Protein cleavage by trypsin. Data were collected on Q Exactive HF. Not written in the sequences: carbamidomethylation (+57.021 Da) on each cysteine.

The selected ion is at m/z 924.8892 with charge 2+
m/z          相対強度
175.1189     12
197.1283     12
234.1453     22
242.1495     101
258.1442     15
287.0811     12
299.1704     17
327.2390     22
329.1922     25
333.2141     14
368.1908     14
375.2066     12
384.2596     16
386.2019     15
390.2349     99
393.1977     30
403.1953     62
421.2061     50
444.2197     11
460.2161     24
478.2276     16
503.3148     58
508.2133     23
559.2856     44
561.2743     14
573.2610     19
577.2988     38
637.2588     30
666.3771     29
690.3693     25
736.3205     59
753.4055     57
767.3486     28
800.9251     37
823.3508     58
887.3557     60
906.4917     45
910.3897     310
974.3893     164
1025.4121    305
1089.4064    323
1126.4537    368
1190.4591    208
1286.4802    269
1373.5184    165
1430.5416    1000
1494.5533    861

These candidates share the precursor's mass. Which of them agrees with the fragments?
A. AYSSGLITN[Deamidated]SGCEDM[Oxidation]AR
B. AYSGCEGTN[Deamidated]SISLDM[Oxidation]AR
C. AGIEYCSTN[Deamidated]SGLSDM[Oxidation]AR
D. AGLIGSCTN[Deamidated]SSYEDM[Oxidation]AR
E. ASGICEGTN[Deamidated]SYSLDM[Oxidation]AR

Option D: AGLIGSCTN[Deamidated]SSYEDM[Oxidation]AR.

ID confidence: firm, 99%
Peak labels:
- y1, 175.1189
- b3, 242.1495
- IGS internal, 258.1442
- y3-CH4SO, 329.1922
- y3, 393.1977
- y4-CH4SO, 444.2197
- y4, 508.2133
- y5-CH4SO, 573.2610
- y5, 637.2588
- y6-CH4SO, 736.3205
- y7, 887.3557
- y8-CH4SO, 910.3897
- y8, 974.3893
- y9-CH4SO, 1025.4121
- y9, 1089.4064
- y10, 1190.4591
- y12-CH4SO, 1373.5184
- y13-CH4SO, 1430.5416
- y13, 1494.5533